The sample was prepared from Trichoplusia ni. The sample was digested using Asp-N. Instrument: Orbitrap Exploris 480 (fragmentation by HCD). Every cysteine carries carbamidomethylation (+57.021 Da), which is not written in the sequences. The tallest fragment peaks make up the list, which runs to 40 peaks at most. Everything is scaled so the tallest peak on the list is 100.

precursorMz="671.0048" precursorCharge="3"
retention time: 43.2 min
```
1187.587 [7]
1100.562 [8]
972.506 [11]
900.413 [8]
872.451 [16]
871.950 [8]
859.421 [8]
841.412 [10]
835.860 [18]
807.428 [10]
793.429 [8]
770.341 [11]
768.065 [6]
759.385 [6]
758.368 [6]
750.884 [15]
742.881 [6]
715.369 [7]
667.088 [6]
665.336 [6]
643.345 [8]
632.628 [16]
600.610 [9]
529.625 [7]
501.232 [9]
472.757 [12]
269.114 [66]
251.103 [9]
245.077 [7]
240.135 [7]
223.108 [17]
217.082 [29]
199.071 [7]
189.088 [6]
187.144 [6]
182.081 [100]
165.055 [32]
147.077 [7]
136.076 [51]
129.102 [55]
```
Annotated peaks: 182.081 is y1, 269.114 is y2, 245.077 is b2, 501.232 is b4, 758.368 is b6, 859.421 is b7, 972.506 is b8, 1100.562 is b9, 1187.587 is b10, 715.369 is b12(2+), 750.884 is b13(2+), 807.428 is b14(2+), 871.950 is b15(2+), 251.103 is y2-H2O, 841.412 is b7-H2O, 217.082 is a2, 665.336 is p-NH3(3+), 136.076 is Y immonium, 872.451 is b15(2+) 13C
Sequence: DEKQKETIQSKNALESY
Confidence: 99%
Modified residues: none | Elemental formula: C85H139N23O33 | Calculated monoisotopic mass: 2009.9906 Da | Error: +1.0 ppm | Share of listed intensity explained: 60% | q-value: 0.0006